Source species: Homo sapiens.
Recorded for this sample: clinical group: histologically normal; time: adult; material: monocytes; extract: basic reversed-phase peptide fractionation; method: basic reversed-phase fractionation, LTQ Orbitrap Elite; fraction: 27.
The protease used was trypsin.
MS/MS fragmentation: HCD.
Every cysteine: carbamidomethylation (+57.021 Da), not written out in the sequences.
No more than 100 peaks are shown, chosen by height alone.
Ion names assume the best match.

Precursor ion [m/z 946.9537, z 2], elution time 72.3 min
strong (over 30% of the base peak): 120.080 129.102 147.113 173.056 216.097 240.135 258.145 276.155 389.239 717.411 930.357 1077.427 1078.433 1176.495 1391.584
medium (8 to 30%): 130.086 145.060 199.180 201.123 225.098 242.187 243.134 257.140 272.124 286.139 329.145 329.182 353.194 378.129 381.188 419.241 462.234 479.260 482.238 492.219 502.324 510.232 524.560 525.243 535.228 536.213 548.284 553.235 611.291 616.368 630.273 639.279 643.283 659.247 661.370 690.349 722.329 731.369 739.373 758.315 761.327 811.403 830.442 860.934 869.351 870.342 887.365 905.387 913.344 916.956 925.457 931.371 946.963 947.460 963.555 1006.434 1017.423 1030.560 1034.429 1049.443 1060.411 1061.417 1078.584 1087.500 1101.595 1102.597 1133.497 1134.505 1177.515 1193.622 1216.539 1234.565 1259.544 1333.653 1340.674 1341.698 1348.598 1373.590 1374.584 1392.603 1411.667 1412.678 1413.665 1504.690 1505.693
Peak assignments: 147.11 y1 +K, 276.16 y2 +E, 389.24 y3 +I, 502.32 y4 +L, 616.37 y5 +N, 717.41 y6 +T, 963.56 y8 +FV, 1078.58 y9 +D, 1193.62 y10 +D, 1340.67 y11 +F, 739.37 y12^2 +H, 811.40 y14^2 +GS, 860.93 y15^2 +V, 173.06 b1 +(carb)-E, 272.12 b2 +V, 329.15 b3 +G, 553.24 b5 +SH, 930.36 b8 +FDD, 1077.43 b9 +F, 1176.50 b10 +V, 639.28 b11^2 +T, 1391.58 b12 +N, 1504.69 b13 +L, 129.10 y1-H2O, 130.09 y1-NH3, 258.15 y2-H2O, 535.23 b5-H2O, 1259.54 b11-H2O, 630.27 b11-H2O^2, 1373.59 b12-H2O, 145.06 a1, 525.24 a5, 201.12 internal VT, 216.10 internal TN, 225.10 internal SH, 243.13 internal IE, 329.18 internal TNL, 378.13 internal FDD, 381.19 internal VGSH, 462.23 internal FVTN, 120.08 imm(F), 1078.43 b9 13C, 1374.58 b12-H2O 13C, 1505.69 b13 13C
Candidates, best first:
1. (carb)-EVGSHFDDFVTNLIEK [high, 99%]
Modifications: carbamylation on the N-terminus
Calculated mass: 1891.8952 Da
Mass error: -1.2 ppm
Intensity explained: 61%
Taxon: Homo sapiens
Order not shown by the fragments: none